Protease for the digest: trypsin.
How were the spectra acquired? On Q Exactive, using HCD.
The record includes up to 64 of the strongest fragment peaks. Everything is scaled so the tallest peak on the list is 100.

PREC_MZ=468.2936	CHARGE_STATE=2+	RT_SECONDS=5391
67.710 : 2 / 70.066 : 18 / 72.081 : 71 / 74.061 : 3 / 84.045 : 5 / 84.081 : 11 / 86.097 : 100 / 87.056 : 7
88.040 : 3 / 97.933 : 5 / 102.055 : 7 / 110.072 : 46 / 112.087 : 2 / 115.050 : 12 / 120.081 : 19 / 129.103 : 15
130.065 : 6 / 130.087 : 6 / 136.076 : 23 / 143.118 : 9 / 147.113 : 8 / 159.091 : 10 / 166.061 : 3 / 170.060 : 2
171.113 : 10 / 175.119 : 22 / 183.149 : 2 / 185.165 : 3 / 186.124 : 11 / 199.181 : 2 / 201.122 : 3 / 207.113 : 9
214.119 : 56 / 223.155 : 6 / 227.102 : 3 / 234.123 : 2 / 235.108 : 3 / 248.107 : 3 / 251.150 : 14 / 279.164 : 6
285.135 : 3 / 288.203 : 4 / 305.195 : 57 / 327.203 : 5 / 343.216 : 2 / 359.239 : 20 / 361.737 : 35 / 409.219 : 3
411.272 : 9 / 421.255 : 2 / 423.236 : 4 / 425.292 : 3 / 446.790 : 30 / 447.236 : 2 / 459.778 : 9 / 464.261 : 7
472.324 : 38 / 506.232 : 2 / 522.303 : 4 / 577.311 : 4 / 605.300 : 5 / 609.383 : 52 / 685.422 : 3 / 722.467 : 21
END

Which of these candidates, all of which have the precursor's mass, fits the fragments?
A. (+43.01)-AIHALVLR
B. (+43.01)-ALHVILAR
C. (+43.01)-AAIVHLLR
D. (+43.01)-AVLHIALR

D, i.e. (+43.01)-AVLHIALR. Series b and y, matched ions: 4 for A, 6 for B, 4 for C and 13 for D.

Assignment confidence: 0.85
Peak labels:
* 72.081 = imm. V
* 86.097 = imm. L/I
* 87.056 = a1
* 110.072 = imm. H
* 112.087 = imm. R-NH3
* 115.050 = b1
* 175.119 = y1
* 186.124 = a2
* 214.119 = b2
* 223.155 = int(LH-CO)
* 251.150 = int(LH)
* 288.203 = y2
* 305.195 = y5^2
* 327.203 = b3
* 359.239 = y3
* 361.737 = y6^2
* 411.272 = y7^2
* 459.778 = precursor-NH3^2
* 464.261 = b4
* 472.324 = y4
* 609.383 = y5
* 722.467 = y6